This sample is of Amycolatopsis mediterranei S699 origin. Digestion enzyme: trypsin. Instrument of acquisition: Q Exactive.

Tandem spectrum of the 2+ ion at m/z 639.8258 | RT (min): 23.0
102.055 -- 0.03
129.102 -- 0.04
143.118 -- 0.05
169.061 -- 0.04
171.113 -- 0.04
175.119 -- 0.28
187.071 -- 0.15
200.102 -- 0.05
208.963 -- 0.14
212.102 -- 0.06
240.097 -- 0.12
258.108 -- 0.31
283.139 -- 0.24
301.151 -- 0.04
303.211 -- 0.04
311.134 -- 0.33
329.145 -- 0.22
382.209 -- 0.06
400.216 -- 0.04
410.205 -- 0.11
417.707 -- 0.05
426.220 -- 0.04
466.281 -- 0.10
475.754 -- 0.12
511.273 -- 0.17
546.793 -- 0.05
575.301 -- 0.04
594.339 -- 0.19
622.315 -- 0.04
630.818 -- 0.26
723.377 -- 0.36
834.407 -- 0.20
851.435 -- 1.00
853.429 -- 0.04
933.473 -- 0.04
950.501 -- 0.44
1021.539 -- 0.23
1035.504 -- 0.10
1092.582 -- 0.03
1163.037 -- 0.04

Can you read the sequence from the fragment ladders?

For precursor m/z 639.8258 and charge 2+: neutral mass 1277.637 Da.

y ladder as read from the C-terminus, with water plus a proton (19.018) as the base:
y1 175.119: +156.101 = R
y2 303.211: +128.092 = K
y3 466.281: +163.070 = Y
y4 594.339: +128.058 = Q
y5 723.377: +129.038 = E
y6 851.435: +128.058 = Q
y7 950.501: +99.066 = V
y8 1021.539: +71.038 = A
y9 1092.582: +71.043 = A
Gap between the last y ion and the whole peptide (MH+): 186.06 = a gap that may be W, or A + D, or E + G (this step gives no order)

Here is the b series, read from the N-terminus and starting from a proton (1.007):
b? 187.071: +186.064 = a gap that may be W, or A + D, or E + G (this step gives no order)
b? 258.108: +71.037 = A
b? 329.145: +71.037 = A

So far the sequence reads [gap 186.064]AAVQEQYKR, with masses in place of the unread parts.

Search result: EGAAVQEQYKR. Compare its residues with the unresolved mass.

EG accounts for the 186.064 gap (calc. 186.064).
The whole peptide comes to 1277.636 Da, against 1277.637 measured.

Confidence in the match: 99%
Interpreted peaks: 102.06 is a1, 143.12 is int AV-CO, 169.06 is b2-H2O, 171.11 is int AV, 175.12 is y1, 187.07 is b2, 200.10 is int GAA, 240.10 is b3-H2O, 258.11 is b3, 301.15 is a4, 303.21 is y2, 311.13 is b4-H2O, 329.15 is b4, 410.21 is b5-H2O, 417.71 is y6-NH3^2, 426.22 is y6^2, 466.28 is y3, 475.75 is y7^2, 511.27 is y8^2, 546.79 is y9^2, 575.30 is y10^2, 594.34 is y4, 630.82 is p-H2O^2, 723.38 is y5, 834.41 is y6-NH3, 851.44 is y6, 933.47 is y7-NH3, 950.50 is y7, 1021.54 is y8, 1092.58 is y9